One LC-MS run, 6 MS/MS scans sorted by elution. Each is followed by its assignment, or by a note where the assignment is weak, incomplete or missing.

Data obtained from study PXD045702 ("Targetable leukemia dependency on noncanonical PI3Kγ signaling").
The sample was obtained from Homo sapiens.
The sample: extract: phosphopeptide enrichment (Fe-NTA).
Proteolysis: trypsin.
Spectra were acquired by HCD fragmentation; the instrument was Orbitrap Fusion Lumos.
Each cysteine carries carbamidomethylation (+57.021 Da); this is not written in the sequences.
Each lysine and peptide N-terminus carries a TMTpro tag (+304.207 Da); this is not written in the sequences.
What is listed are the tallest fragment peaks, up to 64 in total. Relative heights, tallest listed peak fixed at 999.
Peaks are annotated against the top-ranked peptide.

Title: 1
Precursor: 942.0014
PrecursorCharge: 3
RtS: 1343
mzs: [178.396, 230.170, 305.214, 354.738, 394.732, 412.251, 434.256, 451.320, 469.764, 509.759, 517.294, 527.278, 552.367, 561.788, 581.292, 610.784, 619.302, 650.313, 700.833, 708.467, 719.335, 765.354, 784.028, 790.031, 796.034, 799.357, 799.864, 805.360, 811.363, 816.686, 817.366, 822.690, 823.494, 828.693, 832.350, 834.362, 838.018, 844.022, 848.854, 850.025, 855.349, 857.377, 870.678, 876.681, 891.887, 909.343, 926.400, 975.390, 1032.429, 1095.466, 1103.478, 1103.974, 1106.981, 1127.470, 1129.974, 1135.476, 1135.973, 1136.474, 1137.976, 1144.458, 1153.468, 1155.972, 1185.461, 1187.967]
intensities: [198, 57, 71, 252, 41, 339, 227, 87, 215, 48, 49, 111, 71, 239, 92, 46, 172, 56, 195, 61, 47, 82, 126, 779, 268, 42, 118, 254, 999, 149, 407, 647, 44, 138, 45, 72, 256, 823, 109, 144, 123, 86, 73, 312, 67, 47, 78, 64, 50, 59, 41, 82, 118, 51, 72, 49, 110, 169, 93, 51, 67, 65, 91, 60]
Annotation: 412.251 y4(2+) | 354.738 y3(2+) | 561.788 y7-H3PO4(2+) | 434.256 b1 | 469.764 y5(2+) | 700.833 y9-H3PO4(2+) | 619.302 y8-H3PO4(2+) | 527.278 y6(2+) | 848.854 y11-H3PO4(2+) | 581.292 b2 | 451.320 y1 | 765.354 y10-H3PO4(2+) | 305.214 cleaved tag | 552.367 y2 | 708.467 y3 | 650.313 b3-H3PO4 | 517.294 b2-CH4SO | 909.343 parent-H3PO4(3+) | 823.494 y4
Candidates:
- EM[Oxidation]S[Phospho]S[Phospho]DS[Phospho]EYDS[Phospho]DDDRTK - 0.98
PTMs: oxidation on M2, phosphorylation on S3, phosphorylation on S4, phosphorylation on S6 and phosphorylation on S10; Measured neutral mass: 2822.982 Da

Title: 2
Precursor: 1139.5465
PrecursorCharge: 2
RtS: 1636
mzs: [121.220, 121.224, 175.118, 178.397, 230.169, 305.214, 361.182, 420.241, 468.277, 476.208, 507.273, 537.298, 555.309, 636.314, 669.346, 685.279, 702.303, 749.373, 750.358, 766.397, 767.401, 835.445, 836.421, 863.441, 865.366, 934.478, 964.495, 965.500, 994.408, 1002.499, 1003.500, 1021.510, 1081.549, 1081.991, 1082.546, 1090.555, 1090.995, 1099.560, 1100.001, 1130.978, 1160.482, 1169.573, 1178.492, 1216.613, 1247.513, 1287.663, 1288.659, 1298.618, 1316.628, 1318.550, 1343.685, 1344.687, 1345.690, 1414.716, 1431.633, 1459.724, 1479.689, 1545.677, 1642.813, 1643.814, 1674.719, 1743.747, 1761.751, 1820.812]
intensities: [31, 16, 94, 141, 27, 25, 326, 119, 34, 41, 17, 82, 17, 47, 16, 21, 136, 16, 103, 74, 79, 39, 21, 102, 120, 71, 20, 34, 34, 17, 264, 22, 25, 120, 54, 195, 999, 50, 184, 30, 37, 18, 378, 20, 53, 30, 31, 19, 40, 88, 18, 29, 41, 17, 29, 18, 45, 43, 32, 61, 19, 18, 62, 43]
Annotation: 175.118 y1 | 537.298 b2-H2O | 767.401 y6 isotope | 766.397 y6 | 1345.690 y12 2nd isotope | 965.500 y8 isotope | 468.277 b1 | 1344.687 y12 isotope | 305.214 cleaved tag | 964.495 y8 | 1343.685 y12 | 555.309 b2 | 1002.499 b16-H3PO4(2+) | 669.346 y5 | 749.373 y6-NH3
Candidates:
- YSPS[Phospho]NGPPQPTPPPHYR picked at isotope +2 - 0.70
- YS[Phospho]PSNGPPQPTPPPHYR picked at isotope +2 - 0.15
Too few site-determining ions to place the modification firmly.
Measured neutral mass: 2277.078 Da (M+2 peak)

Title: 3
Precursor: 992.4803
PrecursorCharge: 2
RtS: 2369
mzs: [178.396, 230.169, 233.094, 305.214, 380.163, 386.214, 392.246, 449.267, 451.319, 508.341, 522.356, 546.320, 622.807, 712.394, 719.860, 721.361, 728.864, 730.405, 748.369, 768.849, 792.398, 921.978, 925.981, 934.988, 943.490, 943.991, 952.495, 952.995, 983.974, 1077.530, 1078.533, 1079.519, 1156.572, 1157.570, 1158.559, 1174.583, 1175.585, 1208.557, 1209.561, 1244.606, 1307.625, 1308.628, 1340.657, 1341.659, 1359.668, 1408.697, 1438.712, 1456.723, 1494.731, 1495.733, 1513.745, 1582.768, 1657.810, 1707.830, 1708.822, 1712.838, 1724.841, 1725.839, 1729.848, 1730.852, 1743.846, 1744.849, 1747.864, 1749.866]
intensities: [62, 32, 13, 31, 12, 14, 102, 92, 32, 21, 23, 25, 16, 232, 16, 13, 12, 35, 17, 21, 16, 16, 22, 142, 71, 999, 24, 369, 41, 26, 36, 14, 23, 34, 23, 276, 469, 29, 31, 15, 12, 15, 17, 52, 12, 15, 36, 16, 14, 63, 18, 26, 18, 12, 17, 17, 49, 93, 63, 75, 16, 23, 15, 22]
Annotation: 1174.583 y12 | 712.394 b5-H3PO4 | 392.246 b1 | 449.267 b2 | 943.490 parent-H3PO4(2+) | 305.214 cleaved tag | 1077.530 y11 | 546.320 b3 | 1156.572 y12-H2O | 1340.657 y14-H3PO4 | 792.398 y8 | 1494.731 y16-H3PO4 | 386.214 y4 | 721.361 y7
Candidates:
- SGPPS[Phospho]PPSTATSFGGPR - 0.99
PTMs: phosphorylation on S5; Measured neutral mass: 1982.946 Da

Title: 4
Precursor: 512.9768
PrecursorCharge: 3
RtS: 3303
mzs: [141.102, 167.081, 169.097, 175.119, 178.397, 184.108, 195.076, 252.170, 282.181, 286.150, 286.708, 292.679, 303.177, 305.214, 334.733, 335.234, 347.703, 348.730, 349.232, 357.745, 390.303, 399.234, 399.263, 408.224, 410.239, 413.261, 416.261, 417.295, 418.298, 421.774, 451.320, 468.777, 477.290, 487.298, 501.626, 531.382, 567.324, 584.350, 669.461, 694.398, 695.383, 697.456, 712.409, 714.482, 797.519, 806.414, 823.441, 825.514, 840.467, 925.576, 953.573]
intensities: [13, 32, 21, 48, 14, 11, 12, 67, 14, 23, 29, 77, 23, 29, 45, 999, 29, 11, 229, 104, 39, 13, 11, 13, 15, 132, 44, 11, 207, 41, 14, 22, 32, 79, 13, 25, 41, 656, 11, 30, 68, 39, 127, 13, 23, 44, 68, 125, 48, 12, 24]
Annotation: 584.350 y5 | 418.298 b1 | 712.409 y6 | 825.514 b5 | 487.298 y4 | 292.679 y5(2+) | 823.441 y7-NH3 | 695.383 y6-NH3 | 175.119 y1 | 840.467 y7 | 416.261 y3 | 567.324 y5-NH3 | 390.303 a1 | 697.456 b4 | 167.081 internal-S[Dehydrated]P | 305.214 cleaved tag | 531.382 b2 | 953.573 b6 | 286.150 y2-NH3 | 303.177 y2 | 797.519 a5 | 169.097 internal-PA | 410.239 internal-QPAL | 282.181 internal-PAL | 408.224 internal-LS[Dehydrated]PQ | 141.102 internal-PA-CO | 399.234 y3-NH3 | 925.576 a6 | 669.461 a4
Candidates:
- LLS[Dehydrated]PQQPALQR - 0.90
PTMs: dehydration on S3; Measured neutral mass: 1535.909 Da

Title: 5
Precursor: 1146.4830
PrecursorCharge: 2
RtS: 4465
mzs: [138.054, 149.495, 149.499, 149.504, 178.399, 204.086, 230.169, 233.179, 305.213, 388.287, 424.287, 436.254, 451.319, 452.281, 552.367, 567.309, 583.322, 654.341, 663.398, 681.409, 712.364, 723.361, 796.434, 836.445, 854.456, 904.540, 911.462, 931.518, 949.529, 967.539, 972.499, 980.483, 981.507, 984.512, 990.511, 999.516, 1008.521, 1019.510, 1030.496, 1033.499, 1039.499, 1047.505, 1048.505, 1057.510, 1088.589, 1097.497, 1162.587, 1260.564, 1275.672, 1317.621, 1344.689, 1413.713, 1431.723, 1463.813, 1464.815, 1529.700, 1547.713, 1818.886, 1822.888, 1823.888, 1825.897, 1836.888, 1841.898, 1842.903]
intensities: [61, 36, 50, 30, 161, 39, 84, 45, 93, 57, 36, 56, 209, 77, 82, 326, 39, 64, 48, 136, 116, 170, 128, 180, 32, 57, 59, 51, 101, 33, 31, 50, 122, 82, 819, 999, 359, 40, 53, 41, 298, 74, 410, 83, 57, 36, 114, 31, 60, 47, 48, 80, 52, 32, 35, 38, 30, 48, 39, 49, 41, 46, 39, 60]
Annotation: 567.309 b2 | 451.319 y1 | 836.445 b5-H3PO4 | 723.361 b4-H3PO4 | 681.409 y3 | 796.434 y4 | 949.529 b6-H3PO4 | 305.213 cleaved tag | 552.367 y2 | 452.281 b1 | 1047.505 b6 | 654.341 b3 | 911.462 y5 | 980.483 y6-H3PO4 | 663.398 y3-H2O | 1019.510 a6 | 424.287 a1 | 1097.497 parent-H3PO4(2+) | 1260.564 y8-H3PO4
Candidates:
- FDSS[Phospho]LLS[Phospho]S[Phospho]DDETK - 0.95
PTMs: phosphorylation on S4, phosphorylation on S7 and phosphorylation on S8; Measured neutral mass: 2290.951 Da

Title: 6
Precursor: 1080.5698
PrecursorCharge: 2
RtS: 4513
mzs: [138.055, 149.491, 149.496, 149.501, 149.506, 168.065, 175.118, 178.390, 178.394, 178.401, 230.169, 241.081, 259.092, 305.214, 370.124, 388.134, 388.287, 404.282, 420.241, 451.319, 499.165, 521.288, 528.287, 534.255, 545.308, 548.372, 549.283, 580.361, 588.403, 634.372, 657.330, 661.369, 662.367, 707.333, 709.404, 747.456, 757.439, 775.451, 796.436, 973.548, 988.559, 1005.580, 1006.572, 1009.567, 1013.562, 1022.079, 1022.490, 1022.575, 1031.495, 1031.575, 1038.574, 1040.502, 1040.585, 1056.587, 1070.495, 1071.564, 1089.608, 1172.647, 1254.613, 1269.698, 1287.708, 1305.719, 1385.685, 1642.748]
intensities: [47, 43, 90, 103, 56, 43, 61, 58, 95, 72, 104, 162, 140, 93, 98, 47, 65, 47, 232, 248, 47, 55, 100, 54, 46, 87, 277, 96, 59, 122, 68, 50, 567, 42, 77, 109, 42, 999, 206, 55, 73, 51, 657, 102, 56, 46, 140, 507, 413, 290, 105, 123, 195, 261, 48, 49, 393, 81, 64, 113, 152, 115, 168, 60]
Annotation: 775.451 b4 | 662.367 b3 | 1089.608 y7-H3PO4 | 1031.575 parent-H3PO4(2+) | 549.283 b2 | 1056.587 b7-H2O | 451.319 y1 | 420.241 b1 | 1385.685 y9 | 241.081 internal-EQ[Deamidated]-H2O | 1287.708 y9-H3PO4 | 259.092 internal-EQ[Deamidated] | 634.372 a3 | 747.456 a4 | 580.361 y2 | 305.214 cleaved tag | 709.404 y3 | 988.559 y6-H3PO4 | 521.288 a2 | 973.548 b6 | 1071.564 parent-H2O(2+) | 545.308 y7-H3PO4(2+) | 757.439 b4-H2O
Candidates:
- DEILPTTPIS[Phospho]EQ[Deamidated]K - 0.40
Measured neutral mass: 2159.125 Da